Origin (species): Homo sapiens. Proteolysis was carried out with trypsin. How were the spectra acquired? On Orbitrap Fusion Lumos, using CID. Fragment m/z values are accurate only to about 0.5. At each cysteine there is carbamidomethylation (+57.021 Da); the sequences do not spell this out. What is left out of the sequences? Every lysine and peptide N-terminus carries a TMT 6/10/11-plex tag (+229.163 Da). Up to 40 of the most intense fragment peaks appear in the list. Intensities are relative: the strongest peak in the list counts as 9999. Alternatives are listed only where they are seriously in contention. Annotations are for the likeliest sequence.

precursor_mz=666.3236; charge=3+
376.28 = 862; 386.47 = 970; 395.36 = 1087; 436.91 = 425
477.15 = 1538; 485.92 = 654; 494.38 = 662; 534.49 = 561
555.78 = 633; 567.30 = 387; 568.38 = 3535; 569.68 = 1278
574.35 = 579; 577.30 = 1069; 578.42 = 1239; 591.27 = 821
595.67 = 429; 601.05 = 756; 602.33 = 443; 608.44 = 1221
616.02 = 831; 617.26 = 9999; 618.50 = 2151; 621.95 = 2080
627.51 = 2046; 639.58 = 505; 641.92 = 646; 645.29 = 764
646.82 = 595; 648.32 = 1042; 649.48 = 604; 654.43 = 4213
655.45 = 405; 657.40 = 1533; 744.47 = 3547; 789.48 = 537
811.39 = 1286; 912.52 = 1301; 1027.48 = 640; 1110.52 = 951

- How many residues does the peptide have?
  14 residues in total.

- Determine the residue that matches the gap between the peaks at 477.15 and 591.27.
  Here the gap is 114.12, a match for asparagine (N) with its residue mass of 114.04.

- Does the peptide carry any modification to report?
  Modified: yes (phosphorylation on T9).

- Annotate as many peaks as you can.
  y1 +K at 376.28; y2 +T at 477.15; y3 +N at 591.27; y5 +PT at 789.48; y5²⁺ at 395.36; y6²⁺ +T[+79.9663] at 485.92; y9²⁺ +PAD at 627.51; b5 at 744.47; b7 +PA at 912.52; b8 +D at 1027.48; b13²⁺ at 811.39; y3-NH3 at 574.35; y6-H3PO4²⁺ at 436.91; y7-H3PO4²⁺ at 494.38; y7-H2O²⁺ at 534.49; y9-H3PO4²⁺ at 578.42; b9-H3PO4 at 1110.52; b9-H3PO4²⁺ at 555.78; b9-H2O²⁺ at 595.67

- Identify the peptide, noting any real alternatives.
  1. SPQSDPADT[+79.9663]PTNTK	0.98

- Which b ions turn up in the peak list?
  b5, b7, b8 and b13.